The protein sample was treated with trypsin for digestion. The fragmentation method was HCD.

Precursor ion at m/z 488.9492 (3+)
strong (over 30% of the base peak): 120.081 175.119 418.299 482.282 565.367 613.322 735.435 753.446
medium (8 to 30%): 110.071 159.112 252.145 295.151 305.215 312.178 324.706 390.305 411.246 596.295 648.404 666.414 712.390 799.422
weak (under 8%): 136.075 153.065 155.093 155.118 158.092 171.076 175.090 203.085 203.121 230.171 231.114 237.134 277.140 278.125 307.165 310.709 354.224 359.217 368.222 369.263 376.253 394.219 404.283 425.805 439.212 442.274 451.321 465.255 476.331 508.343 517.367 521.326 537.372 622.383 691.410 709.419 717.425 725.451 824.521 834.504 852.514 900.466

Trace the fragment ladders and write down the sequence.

The precursor appears at m/z 488.9492 with charge 3+; its neutral mass is 1463.826 Da.

y-ion ladder, read starting at the C-terminus, from H2O plus a proton (19.018):
y1 175.119: +156.101 = R
y2 312.178: +137.059 = H
y3 411.246: +99.068 = V
y4 482.282: +71.036 = A
y5 613.322: +131.040 = M
y6 712.390: +99.068 = V
y7 799.422: +87.032 = S
y8 900.466: +101.044 = T
From: last y ion; to: whole peptide (MH+); difference: 564.37 = a mass that would fit F + L/I, after taking off the terminal +304.21

We read the b series from the N-terminus, starting from a proton (1.007):
b1 418.299: +417.292 = L/I with the terminal +304.21
b2 565.367: +147.068 = F
b3 666.414: +101.047 = T
b4 753.446: +87.032 = S
b5 852.514: +99.068 = V

Match: [TMTpro]-LFTSVMAVHR, calculated mass 1463.824 Da. Note that the steps do not separate L from I.

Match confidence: confident
Ion assignments:
m/z 175.119: y1
m/z 312.178: y2
m/z 411.246: y3
m/z 482.282: y4
m/z 613.322: y5
m/z 307.165: y5 2+
m/z 712.390: y6
m/z 799.422: y7
m/z 900.466: y8
m/z 418.299: b1
m/z 565.367: b2
m/z 666.414: b3
m/z 753.446: b4
m/z 852.514: b5
m/z 158.092: y1-NH3
m/z 295.151: y2-NH3
m/z 394.219: y3-NH3
m/z 465.255: y4-NH3
m/z 596.295: y5-NH3
m/z 648.404: b3-H2O
m/z 735.435: b4-H2O
m/z 834.504: b5-H2O
m/z 390.305: a1
m/z 537.372: a2
m/z 725.451: a4
m/z 824.521: a5
m/z 175.090: internal MA-CO
m/z 203.085: internal MA
m/z 203.121: internal VM-CO
m/z 231.114: internal VM
m/z 237.134: internal VH
m/z 439.212: internal MAVH
m/z 110.071: imm(H)
m/z 120.081: imm(F)
m/z 305.215: intact tag